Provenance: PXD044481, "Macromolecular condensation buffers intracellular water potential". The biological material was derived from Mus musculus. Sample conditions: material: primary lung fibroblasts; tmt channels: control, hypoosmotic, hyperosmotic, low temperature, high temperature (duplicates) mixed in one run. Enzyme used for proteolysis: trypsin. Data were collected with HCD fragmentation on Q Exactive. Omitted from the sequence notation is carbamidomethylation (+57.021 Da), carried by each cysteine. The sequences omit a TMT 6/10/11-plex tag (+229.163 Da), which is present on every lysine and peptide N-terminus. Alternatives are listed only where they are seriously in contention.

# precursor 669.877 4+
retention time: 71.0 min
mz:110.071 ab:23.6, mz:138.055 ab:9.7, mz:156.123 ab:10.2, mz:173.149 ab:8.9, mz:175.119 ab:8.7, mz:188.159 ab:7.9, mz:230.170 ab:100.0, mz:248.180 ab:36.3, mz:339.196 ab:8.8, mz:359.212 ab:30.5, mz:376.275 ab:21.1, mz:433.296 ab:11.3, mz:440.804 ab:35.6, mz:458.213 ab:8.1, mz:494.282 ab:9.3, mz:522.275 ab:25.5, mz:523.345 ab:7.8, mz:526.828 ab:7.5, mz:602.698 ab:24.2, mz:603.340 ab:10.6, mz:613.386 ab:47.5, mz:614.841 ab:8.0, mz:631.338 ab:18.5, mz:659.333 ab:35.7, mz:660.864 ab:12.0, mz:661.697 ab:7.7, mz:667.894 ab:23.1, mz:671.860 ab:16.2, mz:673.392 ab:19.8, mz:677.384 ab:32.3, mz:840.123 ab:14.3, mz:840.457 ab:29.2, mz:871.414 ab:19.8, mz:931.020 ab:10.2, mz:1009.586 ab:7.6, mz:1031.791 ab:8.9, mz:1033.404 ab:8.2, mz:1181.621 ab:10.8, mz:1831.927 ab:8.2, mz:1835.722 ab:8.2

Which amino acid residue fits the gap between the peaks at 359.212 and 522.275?
The difference is 163.063, which corresponds to tyrosine (Y), residue mass 163.063.

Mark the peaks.
y1+ +K = 376.28, y2+ +F = 523.35, y3++ +K = 440.80, y5++ +GD = 526.83, y8++ +PNA = 667.89, y10+++ +KN = 602.70, y12++ +PD = 1009.59, y12+++ = 673.39, b1+ +E = 359.21, b2+ +Y = 522.28, b3+ +H = 659.33, b5+ +PD = 871.41, b6++ +K = 614.84, b7++ +N = 671.86, a2+ = 494.28, a3+ = 631.34, int GDKF = 677.38, imm H = 110.07, intact tag = 230.17

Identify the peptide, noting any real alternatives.
EYHPDKNPNAGDKFK, 0.99

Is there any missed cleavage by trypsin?
2 missed: after K6 and K13.

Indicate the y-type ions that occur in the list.
y1, y2, y3, y5, y8, y10 and y12.

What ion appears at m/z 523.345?
mz=523.345; ion=y2+; description=the last 2 residues (FK), charge 1+

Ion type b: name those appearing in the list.
b1, b2, b3, b5, b6 and b7.